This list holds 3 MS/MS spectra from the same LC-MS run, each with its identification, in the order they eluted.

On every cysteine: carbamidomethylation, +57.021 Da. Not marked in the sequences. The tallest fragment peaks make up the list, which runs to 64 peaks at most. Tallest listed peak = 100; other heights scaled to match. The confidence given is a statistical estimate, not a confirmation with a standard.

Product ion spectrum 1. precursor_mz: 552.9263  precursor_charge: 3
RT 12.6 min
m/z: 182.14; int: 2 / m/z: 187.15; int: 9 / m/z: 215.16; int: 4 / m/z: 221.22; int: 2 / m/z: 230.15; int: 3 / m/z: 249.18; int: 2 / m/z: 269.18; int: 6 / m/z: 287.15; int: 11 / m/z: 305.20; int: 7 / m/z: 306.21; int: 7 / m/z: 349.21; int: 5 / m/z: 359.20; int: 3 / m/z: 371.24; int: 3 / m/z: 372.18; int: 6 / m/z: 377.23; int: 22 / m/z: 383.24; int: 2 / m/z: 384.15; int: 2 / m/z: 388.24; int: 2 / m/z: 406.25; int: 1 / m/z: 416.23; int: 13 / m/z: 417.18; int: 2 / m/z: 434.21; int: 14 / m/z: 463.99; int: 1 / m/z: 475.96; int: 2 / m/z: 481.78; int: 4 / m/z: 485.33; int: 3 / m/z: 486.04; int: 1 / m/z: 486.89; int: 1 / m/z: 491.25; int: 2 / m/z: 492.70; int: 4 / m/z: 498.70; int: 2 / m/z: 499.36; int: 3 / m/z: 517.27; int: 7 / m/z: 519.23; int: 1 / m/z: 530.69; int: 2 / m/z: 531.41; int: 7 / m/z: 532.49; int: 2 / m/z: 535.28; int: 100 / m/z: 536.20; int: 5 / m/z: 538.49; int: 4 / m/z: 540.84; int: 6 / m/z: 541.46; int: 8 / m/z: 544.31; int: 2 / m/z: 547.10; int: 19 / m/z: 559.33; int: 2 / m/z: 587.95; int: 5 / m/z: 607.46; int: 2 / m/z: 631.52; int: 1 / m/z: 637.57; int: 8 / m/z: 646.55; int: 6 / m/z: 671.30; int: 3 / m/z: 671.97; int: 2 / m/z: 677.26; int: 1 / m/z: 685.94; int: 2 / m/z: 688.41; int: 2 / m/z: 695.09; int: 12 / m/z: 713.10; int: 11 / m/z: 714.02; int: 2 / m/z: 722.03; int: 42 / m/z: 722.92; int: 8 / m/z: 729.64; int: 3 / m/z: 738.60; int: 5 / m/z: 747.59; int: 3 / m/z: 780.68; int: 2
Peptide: TLTKDEYERHN(deam)SY [highly likely, 85%]; or another sequence or form [less likely, 15%]
PTMs: deamidation on N11
Molecular formula: C71H105N19O27
Mass error: +8.6 ppm
Precursor neutral mass: 1655.757 Da
Peak identities: 722.03 (y11(2+)), 547.10 (precursor-H2O(3+)), 416.23 (a4), 695.09 (b11(2+)), 713.10 (y11-H2O(2+)), 187.15 (a2), 269.18 (y2), 215.16 (b2), 485.33 (y7(2+)), 607.46 (y9(2+))

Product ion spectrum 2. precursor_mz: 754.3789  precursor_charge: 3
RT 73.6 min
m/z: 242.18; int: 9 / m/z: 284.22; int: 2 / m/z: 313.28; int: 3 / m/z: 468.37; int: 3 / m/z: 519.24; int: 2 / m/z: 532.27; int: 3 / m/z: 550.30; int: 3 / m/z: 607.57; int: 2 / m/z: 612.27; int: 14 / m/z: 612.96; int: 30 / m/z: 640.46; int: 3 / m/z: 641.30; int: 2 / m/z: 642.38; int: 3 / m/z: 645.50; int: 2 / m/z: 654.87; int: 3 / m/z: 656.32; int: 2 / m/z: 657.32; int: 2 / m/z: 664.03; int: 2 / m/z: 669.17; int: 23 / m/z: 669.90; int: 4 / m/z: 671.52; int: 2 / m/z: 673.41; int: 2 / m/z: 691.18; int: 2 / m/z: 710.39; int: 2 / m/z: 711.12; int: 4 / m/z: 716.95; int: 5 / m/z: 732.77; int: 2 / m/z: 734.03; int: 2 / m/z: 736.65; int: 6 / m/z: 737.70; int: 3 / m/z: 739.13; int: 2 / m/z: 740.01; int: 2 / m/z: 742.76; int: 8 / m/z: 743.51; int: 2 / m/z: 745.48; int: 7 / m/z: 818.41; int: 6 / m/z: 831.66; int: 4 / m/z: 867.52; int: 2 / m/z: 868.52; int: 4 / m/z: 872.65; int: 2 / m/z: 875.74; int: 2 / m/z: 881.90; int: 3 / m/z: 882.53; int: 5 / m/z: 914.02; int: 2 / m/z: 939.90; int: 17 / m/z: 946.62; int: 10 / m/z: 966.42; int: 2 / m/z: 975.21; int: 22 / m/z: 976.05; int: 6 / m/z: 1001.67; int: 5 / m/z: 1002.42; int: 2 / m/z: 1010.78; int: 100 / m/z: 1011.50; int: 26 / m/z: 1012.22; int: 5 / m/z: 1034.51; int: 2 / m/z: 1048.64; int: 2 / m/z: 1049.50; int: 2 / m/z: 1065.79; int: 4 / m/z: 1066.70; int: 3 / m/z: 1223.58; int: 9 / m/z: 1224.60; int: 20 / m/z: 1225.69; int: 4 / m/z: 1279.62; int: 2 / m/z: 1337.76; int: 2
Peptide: LQAADTCPEVKMVGLEGSDKL [almost certain, 99%]
PTMs: only the fixed ones
Molecular formula: C95H161N25O34S2
Mass error: +3.1 ppm
Taxon: Homo sapiens
Precursor neutral mass: 2260.115 Da
Peak identities: 1010.78 (y19(2+)), 975.21 (y18(2+)), 939.90 (y17(2+)), 242.18 (b2), 818.41 (y8), 831.66 (y15(2+)), 313.28 (b3), 881.90 (y16(2+)), 519.24 (y5), 1048.64 (y10), 1049.50 (y10 iso1)

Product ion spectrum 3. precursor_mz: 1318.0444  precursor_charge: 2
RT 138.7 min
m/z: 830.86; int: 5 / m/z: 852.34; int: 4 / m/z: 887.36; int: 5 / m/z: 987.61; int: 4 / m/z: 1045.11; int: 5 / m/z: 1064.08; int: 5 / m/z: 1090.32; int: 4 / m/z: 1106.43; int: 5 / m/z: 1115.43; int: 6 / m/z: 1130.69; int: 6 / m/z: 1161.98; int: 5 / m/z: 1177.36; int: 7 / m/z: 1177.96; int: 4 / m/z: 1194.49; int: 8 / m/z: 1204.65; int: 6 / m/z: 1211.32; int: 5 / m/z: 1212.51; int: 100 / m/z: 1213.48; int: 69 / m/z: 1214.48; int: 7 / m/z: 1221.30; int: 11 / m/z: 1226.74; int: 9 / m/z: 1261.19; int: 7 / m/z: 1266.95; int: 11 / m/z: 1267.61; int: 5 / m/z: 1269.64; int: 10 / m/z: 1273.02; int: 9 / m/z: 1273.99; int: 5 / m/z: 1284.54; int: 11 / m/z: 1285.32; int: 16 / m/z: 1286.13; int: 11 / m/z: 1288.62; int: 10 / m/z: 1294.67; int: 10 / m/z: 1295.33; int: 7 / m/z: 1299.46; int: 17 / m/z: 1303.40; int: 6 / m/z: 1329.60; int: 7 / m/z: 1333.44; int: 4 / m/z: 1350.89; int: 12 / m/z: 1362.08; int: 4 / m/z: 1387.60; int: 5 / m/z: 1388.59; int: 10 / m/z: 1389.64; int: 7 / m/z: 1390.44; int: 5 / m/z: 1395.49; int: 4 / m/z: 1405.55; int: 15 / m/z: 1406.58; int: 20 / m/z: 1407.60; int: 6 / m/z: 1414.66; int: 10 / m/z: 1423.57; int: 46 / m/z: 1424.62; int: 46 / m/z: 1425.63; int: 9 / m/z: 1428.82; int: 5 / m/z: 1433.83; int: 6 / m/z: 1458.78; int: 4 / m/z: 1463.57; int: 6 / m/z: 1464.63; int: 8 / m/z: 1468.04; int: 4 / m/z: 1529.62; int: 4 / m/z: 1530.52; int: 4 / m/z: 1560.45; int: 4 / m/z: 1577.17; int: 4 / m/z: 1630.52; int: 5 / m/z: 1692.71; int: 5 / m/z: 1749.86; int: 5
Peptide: ESSGQPENNYN(deam)TTPPMLDSDGSFF [highly likely, 85%]; or another sequence or form [less likely, 15%]
PTMs: deamidation on N11
Molecular formula: C112H159N27O45S
Mass error: +1.5 ppm
Taxon: Homo sapiens
Precursor neutral mass: 2634.074 Da
Peak identities: 1212.51 (y11), 1213.48 (y11 iso1), 1424.62 (b13 iso1), 1423.57 (b13), 1406.58 (b13-NH3), 1405.55 (b13-H2O), 1221.30 (b11), 1414.66 (y13), 1194.49 (y11-H2O), 1115.43 (y10), 1407.60 (b13-NH3 iso1), 887.36 (y8), 1692.71 (y15), 1106.43 (b10), 1530.52 (y14 iso1), 1529.62 (y14)

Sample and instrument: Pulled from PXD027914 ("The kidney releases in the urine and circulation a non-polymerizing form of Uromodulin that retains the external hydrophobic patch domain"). Sample organism: Homo sapiens. The sample: method: Orbitrap Fusion Lumos, chymotrypsin digest, CID. The enzyme used for digestion was chymotrypsin. Frag. method: CID. MS2 resolution: low (0.5 m/z tolerance).